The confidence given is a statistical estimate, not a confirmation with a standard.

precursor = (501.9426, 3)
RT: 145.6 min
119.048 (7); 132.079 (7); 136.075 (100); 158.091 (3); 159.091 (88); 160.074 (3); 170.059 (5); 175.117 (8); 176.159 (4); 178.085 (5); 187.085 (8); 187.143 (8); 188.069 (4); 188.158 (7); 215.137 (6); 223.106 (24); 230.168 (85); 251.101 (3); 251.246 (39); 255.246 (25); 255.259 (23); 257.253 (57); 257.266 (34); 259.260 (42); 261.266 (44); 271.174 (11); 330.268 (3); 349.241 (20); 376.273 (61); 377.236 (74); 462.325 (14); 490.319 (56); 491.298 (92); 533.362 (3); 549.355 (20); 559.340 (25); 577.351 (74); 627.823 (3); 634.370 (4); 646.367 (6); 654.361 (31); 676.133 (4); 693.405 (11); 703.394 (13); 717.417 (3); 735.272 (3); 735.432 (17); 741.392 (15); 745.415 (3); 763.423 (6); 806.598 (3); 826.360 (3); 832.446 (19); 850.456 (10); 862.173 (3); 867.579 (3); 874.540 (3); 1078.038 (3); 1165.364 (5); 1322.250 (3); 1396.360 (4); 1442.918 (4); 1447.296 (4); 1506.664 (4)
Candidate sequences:
* (tmt)-FLSWSYDK(tmt)	confident
Matched intensity: 65%
Bonds covered: 7 of 7
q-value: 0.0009
Residues whose order the peaks leave open: none
Peaks accounted for: 376.273 [y1 +K(tmt)] | 491.298 [y2 +D] | 654.361 [y3 +Y] | 741.392 [y4 +S] | 377.236 [b1 +(tmt)-F] | 490.319 [b2 +L] | 577.351 [b3 +S] | 763.423 [b4 +W] | 850.456 [b5 +S] | 559.340 [b3-18] | 745.415 [b4-18] | 832.446 [b5-18] | 349.241 [a1] | 462.325 [a2] | 549.355 [a3] | 735.432 [a4] | 223.106 [int. SY-28] | 251.101 [int. SY] | 136.075 [imm Y] | 159.091 [imm W] | 230.168 [cleaved tag]

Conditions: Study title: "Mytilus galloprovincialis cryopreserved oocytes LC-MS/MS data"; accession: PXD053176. Sample organism: Mytilus galloprovincialis. Experimental condition: material: oocytes; multiplexed conditions: seawater control, DMSO 1.5 M, ethylene glycol 1.5 M, each cryoprotectant with flash freezing or monitored slow freezing; fraction: 7. Cleaved with trypsin. MS/MS acquired on LTQ Orbitrap Elite.